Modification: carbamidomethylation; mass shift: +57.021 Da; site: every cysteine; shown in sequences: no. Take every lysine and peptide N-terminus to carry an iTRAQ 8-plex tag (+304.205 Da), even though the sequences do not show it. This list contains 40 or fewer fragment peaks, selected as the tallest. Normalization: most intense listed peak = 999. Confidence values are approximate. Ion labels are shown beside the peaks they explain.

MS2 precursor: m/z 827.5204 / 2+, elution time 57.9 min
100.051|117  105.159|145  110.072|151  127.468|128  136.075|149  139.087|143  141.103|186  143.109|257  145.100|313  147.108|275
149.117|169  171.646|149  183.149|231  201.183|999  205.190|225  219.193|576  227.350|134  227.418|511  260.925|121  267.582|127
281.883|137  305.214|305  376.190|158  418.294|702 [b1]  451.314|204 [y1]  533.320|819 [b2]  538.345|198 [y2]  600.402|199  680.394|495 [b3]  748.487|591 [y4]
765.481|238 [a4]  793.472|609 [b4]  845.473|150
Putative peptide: LDFLIPLSK (confidence 0.99)
Modified residues: only the fixed ones
Chemical formula: C65[13C]14H132N16[15N]2O19
Theoretical neutral mass: 1653.0327 Da
Intensity explained: 39%
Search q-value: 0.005
Measured neutral mass: 1653.026 Da

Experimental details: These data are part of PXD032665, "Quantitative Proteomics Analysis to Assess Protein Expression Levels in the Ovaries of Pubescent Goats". Species sampled: Capra hircus. The study compares ovarian protein abundance between prepubertal and pubertal goats of an indigenous breed to find proteins linked to puberty onset. Left ovaries from three prepubertal and three pubertal goats were labelled with iTRAQ, pooled and analysed together by LC-MS/MS. The digest was prepared with trypsin. The instrument in this experiment was Q Exactive HF.